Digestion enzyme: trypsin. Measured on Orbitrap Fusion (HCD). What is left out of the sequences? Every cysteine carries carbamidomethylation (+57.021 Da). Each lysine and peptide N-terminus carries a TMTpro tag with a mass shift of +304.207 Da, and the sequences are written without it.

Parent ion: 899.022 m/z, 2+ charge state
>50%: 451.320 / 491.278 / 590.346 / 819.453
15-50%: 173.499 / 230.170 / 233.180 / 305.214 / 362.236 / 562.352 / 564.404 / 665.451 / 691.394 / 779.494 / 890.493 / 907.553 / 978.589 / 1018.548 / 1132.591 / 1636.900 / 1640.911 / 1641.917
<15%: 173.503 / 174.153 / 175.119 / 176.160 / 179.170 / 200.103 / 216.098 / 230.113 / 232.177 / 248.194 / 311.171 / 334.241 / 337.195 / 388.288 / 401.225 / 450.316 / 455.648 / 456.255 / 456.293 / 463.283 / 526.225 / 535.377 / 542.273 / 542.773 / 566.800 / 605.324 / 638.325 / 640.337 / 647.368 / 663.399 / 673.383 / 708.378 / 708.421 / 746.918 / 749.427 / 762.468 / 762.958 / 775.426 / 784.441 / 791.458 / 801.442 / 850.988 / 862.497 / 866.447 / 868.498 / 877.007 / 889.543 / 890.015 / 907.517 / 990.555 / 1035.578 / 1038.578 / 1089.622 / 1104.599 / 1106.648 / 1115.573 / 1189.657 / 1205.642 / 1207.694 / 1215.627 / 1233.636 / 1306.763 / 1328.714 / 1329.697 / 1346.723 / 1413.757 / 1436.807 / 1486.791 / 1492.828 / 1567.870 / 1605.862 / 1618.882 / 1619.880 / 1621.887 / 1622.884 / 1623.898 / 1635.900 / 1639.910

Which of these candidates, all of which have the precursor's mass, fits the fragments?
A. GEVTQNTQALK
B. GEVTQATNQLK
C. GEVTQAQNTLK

C
Count of matched b and y ions: 13 for A, 15 for B and 19 for C.

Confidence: confident
Assignments: 451.320: y1 | 491.278: b2 | 590.346: b3 | 819.453: b5 | 564.404: y2 | 305.214: whole tag | 691.394: b4 | 890.493: b6 | 779.494: y4 | 665.451: y3 | 1018.548: b7 | 978.589: y6 | 362.236: b1 | 562.352: a3 | 1132.591: b8 | 907.553: y5 | 1233.636: b9 | 463.283: a2 | 1207.694: y8 | 801.442: b5-H2O | 1346.723: b10 | 791.458: a5 | 890.015: prec-H2O++ | 1106.648: y7 | 1306.763: y9 | 862.497: a6 | 1215.627: b9-H2O | 673.383: b4-H2O | 990.555: a7 | 663.399: a4 | 762.468: y4-NH3 | 1328.714: b10-H2O | 1089.622: y7-NH3 | 334.241: a1 | 230.113: TQ internal | 1205.642: a9 | 1104.599: a8 | 889.543: y5-H2O | 200.103: QA internal | 1329.697: b10-NH3 | 216.098: NT internal | 1115.573: b8-NH3